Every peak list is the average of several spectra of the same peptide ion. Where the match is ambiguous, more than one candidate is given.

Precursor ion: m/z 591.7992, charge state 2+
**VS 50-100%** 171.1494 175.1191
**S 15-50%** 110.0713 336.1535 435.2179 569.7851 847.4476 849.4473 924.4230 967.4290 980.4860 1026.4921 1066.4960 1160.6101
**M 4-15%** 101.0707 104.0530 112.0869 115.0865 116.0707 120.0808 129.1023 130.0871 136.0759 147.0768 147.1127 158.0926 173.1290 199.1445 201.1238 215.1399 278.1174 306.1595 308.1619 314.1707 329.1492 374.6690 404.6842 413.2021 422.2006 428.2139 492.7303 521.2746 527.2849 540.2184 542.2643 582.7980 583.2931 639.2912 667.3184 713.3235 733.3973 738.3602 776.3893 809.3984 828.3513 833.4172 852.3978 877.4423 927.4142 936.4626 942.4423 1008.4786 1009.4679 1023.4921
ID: VVDNVVQTMR plus a sodium ion in place of a proton (+21.982 Da), site not determined 0.99
Assignments:
| m/z | ion |
|---|---|
| 101.0707 | imm. Q |
| 104.0530 | imm. M |
| 112.0869 | imm. R-NH3 |
| 158.0926 | y1-NH3 |
| 171.1494 | a2 |
| 175.1191 | y1 |
| 199.1445 | b2 |
| 306.1595 | y2 |
| 308.1619 | a3 |
| 336.1535 | b3 |
| 492.7303 | y8^2 |
| 542.2643 | y9^2 |
| 582.7980 | parent-H2O^2 |
| 733.3973 | y6 |
| 776.3893 | b7 |
| 847.4476 | y7 |
| 849.4473 | a8 |
| 877.4423 | b8 |
| 967.4290 | y8-NH3 |
| 980.4860 | a9 |
| 1008.4786 | b9 |
| 1009.4679 | b9 iso1 |
| 1066.4960 | y9-NH3 |

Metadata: Derived from Escherichia coli. Dissociation method: HCD.